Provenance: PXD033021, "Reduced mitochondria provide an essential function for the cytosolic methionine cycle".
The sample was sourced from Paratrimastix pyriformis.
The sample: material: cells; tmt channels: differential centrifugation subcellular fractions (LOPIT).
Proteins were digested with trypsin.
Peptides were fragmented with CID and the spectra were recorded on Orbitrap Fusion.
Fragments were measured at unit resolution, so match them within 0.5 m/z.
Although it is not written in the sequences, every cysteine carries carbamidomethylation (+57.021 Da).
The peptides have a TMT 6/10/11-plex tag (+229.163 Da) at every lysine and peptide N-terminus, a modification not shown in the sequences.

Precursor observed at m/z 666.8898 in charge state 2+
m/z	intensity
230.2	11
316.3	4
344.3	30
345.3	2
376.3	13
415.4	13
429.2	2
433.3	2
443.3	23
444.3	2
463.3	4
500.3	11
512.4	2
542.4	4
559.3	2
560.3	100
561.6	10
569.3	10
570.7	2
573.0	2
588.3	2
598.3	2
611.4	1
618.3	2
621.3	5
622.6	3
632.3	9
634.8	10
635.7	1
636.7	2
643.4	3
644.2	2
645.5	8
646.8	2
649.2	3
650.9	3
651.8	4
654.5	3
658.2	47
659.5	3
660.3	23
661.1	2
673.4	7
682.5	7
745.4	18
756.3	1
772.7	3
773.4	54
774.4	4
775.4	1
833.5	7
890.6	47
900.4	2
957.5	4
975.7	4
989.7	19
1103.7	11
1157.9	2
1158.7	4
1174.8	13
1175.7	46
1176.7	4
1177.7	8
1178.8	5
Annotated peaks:
y1 376.3
y2 463.3
y3 560.3
y4 673.4
y5 833.5
y6 890.6
y7 989.7
b1 344.3
b2 443.3
b3 500.3
b4 660.3
b5 773.4
b7 957.5
y3-H2O 542.4
b4-NH3 643.4
a1 316.3
a2 415.4
a4 632.3
a5 745.4
parent-H2O^2 658.2
b2 isotope 444.3
b5 isotope 774.4
Top candidate: NVGCIPSK, confident
Modifications: only the fixed ones | Monoisotopic mass: 1331.7637 Da | Error: +1.0 ppm | Matched intensity: 67% | Backbone bonds with an ion: 7 of 7 | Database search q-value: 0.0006 | Peptide ends: one end was not made by the enzyme